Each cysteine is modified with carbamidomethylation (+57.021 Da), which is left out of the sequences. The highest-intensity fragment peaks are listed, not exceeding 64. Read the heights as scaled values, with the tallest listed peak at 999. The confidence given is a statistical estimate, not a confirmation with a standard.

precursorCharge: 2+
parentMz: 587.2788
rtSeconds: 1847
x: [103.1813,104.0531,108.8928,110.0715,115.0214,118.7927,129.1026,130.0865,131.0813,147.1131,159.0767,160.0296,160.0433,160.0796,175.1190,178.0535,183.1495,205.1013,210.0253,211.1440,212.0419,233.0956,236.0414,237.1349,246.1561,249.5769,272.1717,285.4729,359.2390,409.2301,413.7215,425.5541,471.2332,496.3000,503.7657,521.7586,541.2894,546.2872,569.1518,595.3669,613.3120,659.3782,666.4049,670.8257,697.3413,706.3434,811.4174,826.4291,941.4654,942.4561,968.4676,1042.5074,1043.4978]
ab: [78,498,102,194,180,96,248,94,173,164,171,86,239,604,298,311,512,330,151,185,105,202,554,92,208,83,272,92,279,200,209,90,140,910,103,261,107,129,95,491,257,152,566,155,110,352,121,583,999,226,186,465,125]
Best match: MTDCAVHLAR
Posterior probability: 99%
Modified residues: only the fixed ones
Formula: C47H80N16O15S2
Monoisotopic mass: 1172.5430 Da
Mass error: -0.0 ppm
Measured neutral mass: 1172.543 Da
Order not shown by the fragments: none
Fragment matches:
ion	m/z
imm. M	104.0531
imm. H	110.0715
y1	175.1190
a2	205.1013
b2	233.0956
internal VH	237.1349
y2	246.1561
y3	359.2390
y7++	413.7215
y8++	471.2332
y4	496.3000
y9++	521.7586
y5	595.3669
y6	666.4049
y7	826.4291
y8	941.4654
y9	1042.5074

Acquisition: Proteins were subjected to digestion with trypsin. Run on Q Exactive, fragmented with HCD.